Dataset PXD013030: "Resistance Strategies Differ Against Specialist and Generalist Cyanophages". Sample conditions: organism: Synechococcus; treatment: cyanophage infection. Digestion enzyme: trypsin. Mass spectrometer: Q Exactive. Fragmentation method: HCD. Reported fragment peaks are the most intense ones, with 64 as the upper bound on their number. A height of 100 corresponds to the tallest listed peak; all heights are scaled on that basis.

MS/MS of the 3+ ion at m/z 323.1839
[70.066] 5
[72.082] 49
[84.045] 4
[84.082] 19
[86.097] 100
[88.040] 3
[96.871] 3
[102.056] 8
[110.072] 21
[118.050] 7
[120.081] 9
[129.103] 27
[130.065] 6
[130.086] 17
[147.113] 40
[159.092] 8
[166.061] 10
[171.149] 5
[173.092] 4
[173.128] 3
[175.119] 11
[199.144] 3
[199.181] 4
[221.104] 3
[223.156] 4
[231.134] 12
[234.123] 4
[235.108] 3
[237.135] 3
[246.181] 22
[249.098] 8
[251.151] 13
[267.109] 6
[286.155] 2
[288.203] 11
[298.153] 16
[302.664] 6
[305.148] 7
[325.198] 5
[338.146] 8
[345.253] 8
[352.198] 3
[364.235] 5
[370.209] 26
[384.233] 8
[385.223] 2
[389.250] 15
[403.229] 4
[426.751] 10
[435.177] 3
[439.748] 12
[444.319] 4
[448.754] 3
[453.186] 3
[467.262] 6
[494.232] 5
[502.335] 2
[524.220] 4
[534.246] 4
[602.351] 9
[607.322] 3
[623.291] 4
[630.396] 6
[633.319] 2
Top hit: AEHWVVVK (99%)
Modifications: none
Chemical formula: C46H70N12O11
Monoisotopic mass: 966.5287 Da
Precursor error: +1.2 ppm
Matched intensity: 44%
Backbone bonds with an ion: 7 of 7
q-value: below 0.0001
Neutral mass: 966.530 Da
Residues the ladder does not order: none
Peak annotations: y1 147.113, y2 246.181, y3 345.253, y3²⁺ 173.128, y4 444.319, y5 630.396, y6²⁺ 384.233, y7²⁺ 448.754, b3 338.146, b4 524.220, b5 623.291, y1-H2O 129.103, y1-NH3 130.086, y7-H2O²⁺ 439.748, a2 173.092, int WVV 385.223, int EHW-H2O 435.177, int EHW 453.186, V immonium 72.082, E-H2O immonium 84.045, K-NH3 immonium 84.082, E immonium 102.056, H immonium 110.072, W immonium 159.092